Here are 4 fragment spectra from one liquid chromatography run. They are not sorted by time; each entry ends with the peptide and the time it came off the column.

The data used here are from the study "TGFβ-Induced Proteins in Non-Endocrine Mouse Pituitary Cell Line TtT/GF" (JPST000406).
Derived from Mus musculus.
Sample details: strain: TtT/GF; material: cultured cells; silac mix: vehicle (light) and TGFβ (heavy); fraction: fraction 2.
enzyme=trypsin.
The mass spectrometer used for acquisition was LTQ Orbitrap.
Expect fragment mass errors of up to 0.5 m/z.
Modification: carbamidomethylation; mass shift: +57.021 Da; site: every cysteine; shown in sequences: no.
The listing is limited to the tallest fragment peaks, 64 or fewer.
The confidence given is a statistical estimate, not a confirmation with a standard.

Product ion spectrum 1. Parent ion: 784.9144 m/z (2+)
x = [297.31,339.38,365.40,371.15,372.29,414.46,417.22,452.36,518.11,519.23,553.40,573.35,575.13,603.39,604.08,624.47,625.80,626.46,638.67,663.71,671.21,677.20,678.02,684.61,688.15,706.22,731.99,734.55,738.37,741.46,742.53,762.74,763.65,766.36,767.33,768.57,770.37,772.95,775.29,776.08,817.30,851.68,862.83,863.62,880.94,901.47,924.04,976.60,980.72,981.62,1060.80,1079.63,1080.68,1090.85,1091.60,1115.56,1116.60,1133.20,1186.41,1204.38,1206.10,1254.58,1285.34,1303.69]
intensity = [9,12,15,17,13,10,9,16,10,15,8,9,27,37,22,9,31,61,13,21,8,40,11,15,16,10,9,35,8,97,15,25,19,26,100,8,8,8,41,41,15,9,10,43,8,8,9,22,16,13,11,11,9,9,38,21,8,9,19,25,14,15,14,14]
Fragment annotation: 365.40 [y3], 734.55 [y7], 863.62 [y8], 976.60 [y9], 1091.60 [y10], 1254.58 [y11], 706.22 [b6], 1204.38 [b11], 1303.69 [b12], 575.13 [b5-H2O], 817.30 [b7-H2O], 1115.56 [b10-H2O], 1186.41 [b11-H2O], 663.71 [y6 or y12++]
Call: ENAYDLEANLAVLK[Label:13C(6)], near certain
Retention time: 70.2 min

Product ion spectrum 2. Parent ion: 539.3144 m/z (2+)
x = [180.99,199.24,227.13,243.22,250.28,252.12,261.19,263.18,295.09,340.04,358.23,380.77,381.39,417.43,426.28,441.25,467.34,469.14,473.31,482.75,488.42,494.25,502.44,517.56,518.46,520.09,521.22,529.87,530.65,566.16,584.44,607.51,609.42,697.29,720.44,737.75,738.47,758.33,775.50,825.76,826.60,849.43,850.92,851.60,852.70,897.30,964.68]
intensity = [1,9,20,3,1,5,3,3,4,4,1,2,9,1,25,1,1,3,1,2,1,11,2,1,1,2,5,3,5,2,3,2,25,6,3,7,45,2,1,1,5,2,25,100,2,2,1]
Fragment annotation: 252.12 [y2], 381.39 [y3], 494.25 [y4], 609.42 [y5], 738.47 [y6], 851.60 [y7], 426.28 [y7++], 482.75 [y8++], 227.13 [b2], 469.14 [b4], 584.44 [b5], 697.29 [b6], 826.60 [b7], 720.44 [y6-H2O], 199.24 [a2], 852.70 [y7 isotope]
Call: LLIEDLEAR[Label:13C(6)], near certain
Retention time: 57.9 min

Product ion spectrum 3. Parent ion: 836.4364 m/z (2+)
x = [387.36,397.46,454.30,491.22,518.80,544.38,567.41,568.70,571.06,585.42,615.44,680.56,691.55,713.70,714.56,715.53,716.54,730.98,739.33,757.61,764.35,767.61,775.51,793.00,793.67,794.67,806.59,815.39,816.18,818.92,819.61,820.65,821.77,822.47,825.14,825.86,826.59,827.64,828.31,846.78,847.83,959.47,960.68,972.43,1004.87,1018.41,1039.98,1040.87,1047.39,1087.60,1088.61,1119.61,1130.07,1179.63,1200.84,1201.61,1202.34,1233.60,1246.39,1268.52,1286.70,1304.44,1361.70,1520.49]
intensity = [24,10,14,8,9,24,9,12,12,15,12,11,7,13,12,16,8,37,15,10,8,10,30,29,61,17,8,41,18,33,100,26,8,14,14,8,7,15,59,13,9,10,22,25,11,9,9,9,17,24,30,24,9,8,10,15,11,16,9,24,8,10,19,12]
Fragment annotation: 387.36 [y3], 715.53 [y6], 846.78 [y7], 959.47 [y8], 1087.60 [y9], 544.38 [y9++], 1200.84 [y10], 585.42 [b5], 826.59 [b7], 454.30 [b4-H2O], 567.41 [b5-H2O], 827.64 [precursor-H2O++], 716.54 [y6 isotope]
Call: EDQVIQLMNTIFSK[Label:13C(6)], near certain
Retention time: 101.9 min

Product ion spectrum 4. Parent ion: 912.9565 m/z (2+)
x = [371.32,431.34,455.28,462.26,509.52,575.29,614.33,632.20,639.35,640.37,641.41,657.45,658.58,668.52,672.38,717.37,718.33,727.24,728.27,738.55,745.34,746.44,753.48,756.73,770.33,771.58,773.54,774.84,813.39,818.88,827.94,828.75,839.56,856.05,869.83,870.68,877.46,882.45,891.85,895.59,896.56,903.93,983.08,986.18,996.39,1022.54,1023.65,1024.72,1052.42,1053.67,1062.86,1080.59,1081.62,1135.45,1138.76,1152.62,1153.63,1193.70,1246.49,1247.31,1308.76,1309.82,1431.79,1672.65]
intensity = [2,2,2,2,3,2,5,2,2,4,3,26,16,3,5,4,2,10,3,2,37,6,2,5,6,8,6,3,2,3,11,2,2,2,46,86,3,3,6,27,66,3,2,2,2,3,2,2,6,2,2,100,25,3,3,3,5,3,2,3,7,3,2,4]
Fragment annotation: 672.38 [y5], 773.54 [y6], 1080.59 [y9], 1193.70 [y10], 1308.76 [y11], 827.94 [y14++], 877.46 [y15++], 632.20 [b6], 745.34 [b7], 1052.42 [b10], 1153.63 [b11], 1431.79 [b13], 614.33 [b6-H2O], 727.24 [b7-H2O], 717.37 [a7], 903.93 [precursor-H2O++], 746.44 [b7 isotope], 1081.62 [y9 isotope], 1309.82 [y11 isotope]
Call: AVCGEDLPPLTYDQLK[Label:13C(6)], near certain
Retention time: 60.6 min